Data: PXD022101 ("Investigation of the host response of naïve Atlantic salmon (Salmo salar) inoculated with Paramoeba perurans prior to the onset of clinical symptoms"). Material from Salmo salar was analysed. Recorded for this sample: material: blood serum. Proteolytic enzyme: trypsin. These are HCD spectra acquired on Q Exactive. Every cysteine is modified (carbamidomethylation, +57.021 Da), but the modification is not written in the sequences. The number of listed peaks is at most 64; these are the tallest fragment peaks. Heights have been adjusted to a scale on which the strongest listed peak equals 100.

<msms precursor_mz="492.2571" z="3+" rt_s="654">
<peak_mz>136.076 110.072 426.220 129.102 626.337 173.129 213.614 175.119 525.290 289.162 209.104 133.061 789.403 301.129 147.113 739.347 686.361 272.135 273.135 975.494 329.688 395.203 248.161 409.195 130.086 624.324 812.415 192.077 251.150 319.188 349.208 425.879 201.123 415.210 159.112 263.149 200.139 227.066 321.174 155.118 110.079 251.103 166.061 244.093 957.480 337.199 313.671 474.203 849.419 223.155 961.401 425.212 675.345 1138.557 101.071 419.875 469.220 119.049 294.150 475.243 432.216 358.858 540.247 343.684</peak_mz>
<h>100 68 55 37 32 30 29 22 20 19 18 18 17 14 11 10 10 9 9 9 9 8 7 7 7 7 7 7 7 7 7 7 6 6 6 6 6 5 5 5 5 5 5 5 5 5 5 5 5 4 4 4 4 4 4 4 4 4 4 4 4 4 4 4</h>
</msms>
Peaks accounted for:
136.076	immonium Y
110.072	immonium H
426.220	y3
626.337	y5
173.129	int(TV-CO)
213.614	y3(2+)
175.119	y1
525.290	y4
289.162	y2
209.104	int(AH)
789.403	y6
301.129	int(HY)
686.361	b6
272.135	y2-NH3
273.135	int(HY-CO)
975.494	y8
395.203	y6(2+)
409.195	y3-NH3
319.188	b3-H2O
425.879	y10(3+)
201.123	int(TV)
263.149	y4(2+)
200.139	b2
251.103	int(YS)
957.480	y8-H2O
337.199	b3
313.671	y5(2+)
849.419	b7
425.212	b7(2+)
1138.557	y9
294.150	b5(2+)
343.684	b6(2+)
Plausible peptides:
  KAHYSVYTVHNR - almost certain
Mods: none; Molecular formula: C66H99N21O18; Cleavages seen: 10 of 11; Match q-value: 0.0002; Source protein: Proteoglycan 4 isoform X1 (LOC106584136, A0A1S3PA95); Residues: 652-663; Measured neutral mass: 1473.749 Da